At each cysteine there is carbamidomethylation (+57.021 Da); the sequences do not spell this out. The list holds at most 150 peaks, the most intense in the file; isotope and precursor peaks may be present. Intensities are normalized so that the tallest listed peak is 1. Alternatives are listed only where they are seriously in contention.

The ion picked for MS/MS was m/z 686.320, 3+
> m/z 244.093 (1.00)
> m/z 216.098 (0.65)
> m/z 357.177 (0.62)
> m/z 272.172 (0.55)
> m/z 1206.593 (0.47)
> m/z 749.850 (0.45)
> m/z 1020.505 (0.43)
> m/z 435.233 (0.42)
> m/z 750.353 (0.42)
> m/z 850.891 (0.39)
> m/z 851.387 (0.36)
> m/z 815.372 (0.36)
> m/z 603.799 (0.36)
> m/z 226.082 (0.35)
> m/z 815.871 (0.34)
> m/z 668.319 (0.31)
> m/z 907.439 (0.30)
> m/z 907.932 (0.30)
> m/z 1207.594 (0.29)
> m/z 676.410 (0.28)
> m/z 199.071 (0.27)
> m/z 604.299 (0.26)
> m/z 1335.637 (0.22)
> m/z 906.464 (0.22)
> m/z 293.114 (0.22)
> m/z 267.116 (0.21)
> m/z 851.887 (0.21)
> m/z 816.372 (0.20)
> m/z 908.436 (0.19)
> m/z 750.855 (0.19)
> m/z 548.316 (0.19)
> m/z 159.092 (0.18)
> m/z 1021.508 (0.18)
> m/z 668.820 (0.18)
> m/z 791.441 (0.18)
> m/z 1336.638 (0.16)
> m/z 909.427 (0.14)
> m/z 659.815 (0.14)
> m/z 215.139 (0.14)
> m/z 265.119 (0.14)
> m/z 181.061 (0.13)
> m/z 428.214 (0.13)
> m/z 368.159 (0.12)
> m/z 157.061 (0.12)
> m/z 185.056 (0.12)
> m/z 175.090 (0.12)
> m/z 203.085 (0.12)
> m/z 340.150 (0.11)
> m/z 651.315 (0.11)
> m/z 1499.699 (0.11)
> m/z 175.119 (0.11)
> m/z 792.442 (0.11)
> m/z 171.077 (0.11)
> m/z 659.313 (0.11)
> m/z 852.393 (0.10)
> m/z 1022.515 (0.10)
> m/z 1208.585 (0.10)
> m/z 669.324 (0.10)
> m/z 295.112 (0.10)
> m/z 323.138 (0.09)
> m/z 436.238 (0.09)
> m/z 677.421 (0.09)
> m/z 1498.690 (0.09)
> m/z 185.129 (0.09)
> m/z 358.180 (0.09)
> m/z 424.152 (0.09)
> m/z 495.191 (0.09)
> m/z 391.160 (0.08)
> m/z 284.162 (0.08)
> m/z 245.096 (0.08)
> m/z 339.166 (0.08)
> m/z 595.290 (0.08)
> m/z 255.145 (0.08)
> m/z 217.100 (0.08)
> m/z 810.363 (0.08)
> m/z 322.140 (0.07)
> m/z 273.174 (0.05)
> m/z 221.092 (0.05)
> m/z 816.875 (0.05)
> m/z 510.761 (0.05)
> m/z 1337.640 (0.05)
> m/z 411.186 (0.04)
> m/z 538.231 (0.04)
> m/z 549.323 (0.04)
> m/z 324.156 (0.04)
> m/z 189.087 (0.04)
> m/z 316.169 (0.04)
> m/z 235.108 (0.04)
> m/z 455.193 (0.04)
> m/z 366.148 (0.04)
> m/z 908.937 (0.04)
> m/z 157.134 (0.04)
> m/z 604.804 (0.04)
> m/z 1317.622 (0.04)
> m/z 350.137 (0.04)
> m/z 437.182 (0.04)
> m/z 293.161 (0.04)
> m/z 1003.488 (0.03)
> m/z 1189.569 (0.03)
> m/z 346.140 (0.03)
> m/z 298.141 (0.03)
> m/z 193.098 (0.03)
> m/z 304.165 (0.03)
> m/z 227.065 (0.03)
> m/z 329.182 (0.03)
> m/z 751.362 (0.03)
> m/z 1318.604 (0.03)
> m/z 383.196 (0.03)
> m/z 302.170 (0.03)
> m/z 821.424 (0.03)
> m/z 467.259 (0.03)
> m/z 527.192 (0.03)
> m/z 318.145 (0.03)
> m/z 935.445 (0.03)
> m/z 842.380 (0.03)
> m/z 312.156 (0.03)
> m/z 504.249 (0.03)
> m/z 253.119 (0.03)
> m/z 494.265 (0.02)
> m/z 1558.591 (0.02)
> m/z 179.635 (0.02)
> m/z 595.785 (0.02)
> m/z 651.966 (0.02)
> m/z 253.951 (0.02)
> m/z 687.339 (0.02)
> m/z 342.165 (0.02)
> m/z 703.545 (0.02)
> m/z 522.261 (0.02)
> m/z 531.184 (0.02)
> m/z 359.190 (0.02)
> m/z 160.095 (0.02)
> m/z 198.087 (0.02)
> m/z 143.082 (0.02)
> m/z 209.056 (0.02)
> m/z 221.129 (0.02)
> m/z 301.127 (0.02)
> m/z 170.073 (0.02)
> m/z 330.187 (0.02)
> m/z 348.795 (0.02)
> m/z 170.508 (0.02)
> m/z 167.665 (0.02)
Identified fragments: 157.134 -> internal-LA-CO | 159.092 -> Imm-W | 160.095 -> Imm-W iso1 | 175.090 -> internal-AM-CO | 175.119 -> y1 | 185.129 -> internal-LA | 203.085 -> internal-AM | 216.098 -> a2 | 217.100 -> a2 iso1 | 226.082 -> b2-H2O | 227.065 -> b2-NH3 | 244.093 -> b2 | 245.096 -> b2 iso1 | 255.145 -> y2-NH3 | 265.119 -> internal-YE-CO | 267.116 -> internal-MY-CO | 272.172 -> y2 | 273.174 -> y2 iso1 | 293.114 -> internal-YE | 295.112 -> internal-MY | 301.127 -> internal-WN | 316.169 -> internal-LAM | 329.182 -> a3 | 339.166 -> b3-H2O | 340.150 -> b3-NH3 | 357.177 -> b3 | 358.180 -> b3 iso1 | 366.148 -> internal-AMY | 411.186 -> b4-NH3 | 424.152 -> internal-MYE | 428.214 -> b4 | 435.233 -> y3 | 436.238 -> y3 iso1 | 495.191 -> internal-AMYE | 510.761 -> y8²⁺ | 531.184 -> internal-WNDD | 548.316 -> y4 | 549.323 -> y4 iso1 | 595.290 -> y9-NH3²⁺ | 603.799 -> y9²⁺ | 604.299 -> y9²⁺ iso1 | 604.804 -> y9²⁺ iso2 | 659.313 -> y10-H2O²⁺ | 659.815 -> y10-H2O²⁺ iso1 | 668.319 -> y10²⁺ | 668.820 -> y10²⁺ iso1 | 669.324 -> y10²⁺ iso2 | 676.410 -> y5 | 749.850 -> y11²⁺ | 750.353 -> y11²⁺ iso1 | 750.855 -> y11²⁺ iso2 | 751.362 -> y11²⁺ iso3 | 791.441 -> y6 | 792.442 -> y6 iso1 | 815.372 -> y12²⁺ | 815.871 -> y12²⁺ iso1 | 816.372 -> y12²⁺ iso2 | 816.875 -> y12²⁺ iso3 | 842.380 -> y13-NH3²⁺ | 850.891 -> y13²⁺ | 851.387 -> y13²⁺ iso1 | 851.887 -> y13²⁺ iso2 | 852.393 -> y13²⁺ iso3 | 906.464 -> y7 | 907.439 -> y14²⁺ | 1003.488 -> y8-NH3 | 1020.505 -> y8 | 1021.508 -> y8 iso1 | 1022.515 -> y8 iso2 | 1189.569 -> y9-NH3 | 1206.593 -> y9 | 1207.594 -> y9 iso1 | 1317.622 -> y10-H2O | 1318.604 -> y10-NH3 | 1335.637 -> y10 | 1336.638 -> y10 iso1 | 1337.640 -> y10 iso2 | 1498.690 -> y11 | 1499.699 -> y11 iso1
Top candidate: NELAMYEWNDDKLYPR [0.99]
Modifications: none
Chemical formula: C92H133N23O29S
Monoisotopic mass: 2055.9360 Da
Intensity explained: 80%
Observed mass: 2055.938 Da
Order not fixed by the main ion series: N1-E2

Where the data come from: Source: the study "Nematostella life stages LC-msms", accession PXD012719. Organism of origin: Nematostella vectensis. The digest was prepared with trypsin. These are HCD spectra acquired on Q Exactive.